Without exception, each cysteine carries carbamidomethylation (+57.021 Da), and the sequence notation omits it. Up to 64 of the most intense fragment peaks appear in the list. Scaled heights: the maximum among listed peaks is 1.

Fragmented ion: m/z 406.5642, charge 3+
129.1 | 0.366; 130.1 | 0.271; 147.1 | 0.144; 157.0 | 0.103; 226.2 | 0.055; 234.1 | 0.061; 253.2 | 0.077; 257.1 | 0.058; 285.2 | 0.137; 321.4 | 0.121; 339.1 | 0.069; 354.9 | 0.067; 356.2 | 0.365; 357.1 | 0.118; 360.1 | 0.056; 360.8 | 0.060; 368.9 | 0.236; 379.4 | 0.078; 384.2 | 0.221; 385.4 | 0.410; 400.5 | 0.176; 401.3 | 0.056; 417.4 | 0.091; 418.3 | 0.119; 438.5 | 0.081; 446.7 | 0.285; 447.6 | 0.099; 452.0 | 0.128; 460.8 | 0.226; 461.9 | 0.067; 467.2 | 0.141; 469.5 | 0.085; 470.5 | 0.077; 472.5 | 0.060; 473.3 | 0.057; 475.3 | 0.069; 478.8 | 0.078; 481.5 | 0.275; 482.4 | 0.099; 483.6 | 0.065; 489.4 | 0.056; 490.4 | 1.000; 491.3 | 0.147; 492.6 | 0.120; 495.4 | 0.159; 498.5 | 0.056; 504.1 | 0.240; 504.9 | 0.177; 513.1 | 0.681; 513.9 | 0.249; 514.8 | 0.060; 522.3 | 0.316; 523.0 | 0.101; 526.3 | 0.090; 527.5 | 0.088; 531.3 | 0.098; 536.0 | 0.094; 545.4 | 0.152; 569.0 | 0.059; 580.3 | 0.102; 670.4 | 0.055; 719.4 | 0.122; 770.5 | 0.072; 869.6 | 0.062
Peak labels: a1+ or y1-H2O+ (129.1), y1+ (147.1), y2+ (234.1), b2+ (285.2), a3+ (356.2), b3+ (384.2), y4+ (418.3), y8++ (467.2), y9-H2O++ (522.3), b4+ or y9++ (531.3), y6-NH3+ (670.4)
ID: RQVM[Oxidation]IRPSSK, 99%
Modified residues: oxidation on M4 | Monoisotopic mass: 1216.6710 Da | Mass error: -0.2 ppm | Share of listed intensity explained: 21% | Bond coverage: 5 of 9 | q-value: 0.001 | Measured neutral mass: 1216.671 Da | Residues whose order the peaks leave open: R1-Q2, M4-R6, P7-S8

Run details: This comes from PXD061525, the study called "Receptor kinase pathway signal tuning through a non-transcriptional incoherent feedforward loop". The sample comes from Arabidopsis thaliana. Sample conditions: treatment: CLE45 peptide; material: roots; dose: 20 nM; time: 3 h treatment; extract: anti-GFP immunoprecipitate, gel lane 15-250 kDa. enzyme=trypsin. Tandem mass spectra were obtained on Orbitrap Fusion. Fragment tolerance: 0.5 m/z.